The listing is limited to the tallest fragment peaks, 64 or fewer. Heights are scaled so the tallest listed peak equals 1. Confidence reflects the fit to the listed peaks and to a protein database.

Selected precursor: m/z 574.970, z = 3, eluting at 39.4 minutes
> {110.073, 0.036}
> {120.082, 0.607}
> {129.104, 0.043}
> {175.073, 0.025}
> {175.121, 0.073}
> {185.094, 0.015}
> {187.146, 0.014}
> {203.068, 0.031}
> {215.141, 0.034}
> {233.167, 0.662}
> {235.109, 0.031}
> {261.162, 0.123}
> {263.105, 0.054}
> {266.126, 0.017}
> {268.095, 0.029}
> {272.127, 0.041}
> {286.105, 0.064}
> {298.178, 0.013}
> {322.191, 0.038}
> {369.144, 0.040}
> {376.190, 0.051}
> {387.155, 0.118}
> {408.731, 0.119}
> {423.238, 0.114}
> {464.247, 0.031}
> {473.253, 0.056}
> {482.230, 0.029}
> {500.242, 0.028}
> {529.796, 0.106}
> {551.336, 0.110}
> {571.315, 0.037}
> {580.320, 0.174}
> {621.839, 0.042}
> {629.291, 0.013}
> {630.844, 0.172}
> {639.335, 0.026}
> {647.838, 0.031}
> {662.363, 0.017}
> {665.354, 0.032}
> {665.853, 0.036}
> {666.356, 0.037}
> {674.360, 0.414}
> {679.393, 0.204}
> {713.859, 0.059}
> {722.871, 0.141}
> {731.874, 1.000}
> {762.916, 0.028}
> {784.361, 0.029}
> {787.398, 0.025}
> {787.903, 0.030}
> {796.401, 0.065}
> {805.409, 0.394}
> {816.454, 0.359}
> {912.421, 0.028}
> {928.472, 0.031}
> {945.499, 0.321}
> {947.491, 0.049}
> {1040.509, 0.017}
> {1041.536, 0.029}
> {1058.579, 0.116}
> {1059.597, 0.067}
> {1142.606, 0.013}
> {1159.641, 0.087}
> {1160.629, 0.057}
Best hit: LFDSTTLEHQKTFR (99%)
Elemental formula: C77H119N21O24; Calculated monoisotopic mass: 1721.8737 Da; Matched intensity: 87%; Species: Homo sapiens; Measured neutral mass: 1721.888 Da; Order taken from the database: none
Annotated peaks: 110.073 [immonium H], 120.082 [immonium F], 175.073 [int(DS-CO)], 175.121 [y1], 187.146 [int(TL-CO)], 203.068 [int(DS)], 215.141 [int(TL)], 233.167 [a2], 235.109 [int(FD-CO)], 261.162 [b2], 263.105 [int(FD)], 266.126 [int(HQ)], 322.191 [y2], 376.190 [b3], 408.731 [y6++], 423.238 [y3], 464.247 [y7-H2O++], 473.253 [y7++], 529.796 [y8++], 551.336 [y4], 571.315 [y9-H2O++], 580.320 [y9++], 621.839 [y10-H2O++], 630.844 [y10++], 662.363 [y5-NH3], 665.354 [y11-H2O++], 665.853 [y11-NH3++], 666.356 [y11-NH3++ 13C], 674.360 [y11++], 679.393 [y5], 722.871 [y12-H2O++], 731.874 [y12++], 796.401 [y13-H2O++], 805.409 [y13++], 816.454 [y6], 928.472 [y7-NH3], 945.499 [y7], 1058.579 [y8], 1142.606 [y9-NH3], 1159.641 [y9]

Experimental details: The sample under study is from Homo sapiens. Digested with trypsin. Ion dissociation was performed by HCD.